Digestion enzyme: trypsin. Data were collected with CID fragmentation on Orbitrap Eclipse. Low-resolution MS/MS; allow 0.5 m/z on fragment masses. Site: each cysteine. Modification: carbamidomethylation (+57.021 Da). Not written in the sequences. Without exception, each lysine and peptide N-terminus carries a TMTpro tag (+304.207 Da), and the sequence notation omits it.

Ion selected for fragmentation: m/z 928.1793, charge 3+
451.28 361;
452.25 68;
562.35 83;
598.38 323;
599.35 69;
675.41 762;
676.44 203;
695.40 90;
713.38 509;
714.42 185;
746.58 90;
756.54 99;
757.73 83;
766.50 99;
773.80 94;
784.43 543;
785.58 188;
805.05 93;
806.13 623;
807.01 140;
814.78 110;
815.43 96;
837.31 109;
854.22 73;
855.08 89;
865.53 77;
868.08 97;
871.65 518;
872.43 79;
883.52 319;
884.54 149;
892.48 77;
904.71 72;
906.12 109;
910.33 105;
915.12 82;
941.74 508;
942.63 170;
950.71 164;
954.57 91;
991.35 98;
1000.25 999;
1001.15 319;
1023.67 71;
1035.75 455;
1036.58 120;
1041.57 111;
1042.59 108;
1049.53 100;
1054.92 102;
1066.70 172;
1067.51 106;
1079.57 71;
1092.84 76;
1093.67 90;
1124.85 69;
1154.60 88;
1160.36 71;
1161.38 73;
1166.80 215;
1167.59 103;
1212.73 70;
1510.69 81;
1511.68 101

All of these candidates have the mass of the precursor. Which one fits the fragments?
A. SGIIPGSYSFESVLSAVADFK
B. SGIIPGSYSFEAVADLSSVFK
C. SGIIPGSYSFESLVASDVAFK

Option: A; peptide: SGIIPGSYSFESVLSAVADFK.

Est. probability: 0.99
Peak annotations: 451.28 y(1), 452.25 y(1) isotope, 562.35 b(3), 598.38 y(2), 599.35 y(2) isotope, 675.41 b(4), 676.44 b(4) isotope, 695.40 y(3)-H2O, 713.38 y(3), 714.42 y(3) isotope, 756.54 b(12)-H2O 2+, 766.50 y(4)-H2O, 784.43 y(4), 785.58 y(4) isotope, 806.13 b(13)-H2O 2+, 814.78 b(13) 2+, 865.53 y(5)-H2O, 871.65 b(14) 2+, 883.52 y(5), 884.54 y(5) isotope, 906.12 b(15)-H2O 2+, 915.12 b(15) 2+, 941.74 b(16)-H2O 2+, 950.71 b(16) 2+, 954.57 y(6), 1000.25 b(17) 2+, 1023.67 y(7)-H2O, 1035.75 b(18) 2+, 1041.57 y(7), 1054.92 y(17) 2+, 1079.57 b(8), 1154.60 y(8), 1166.80 b(20) 2+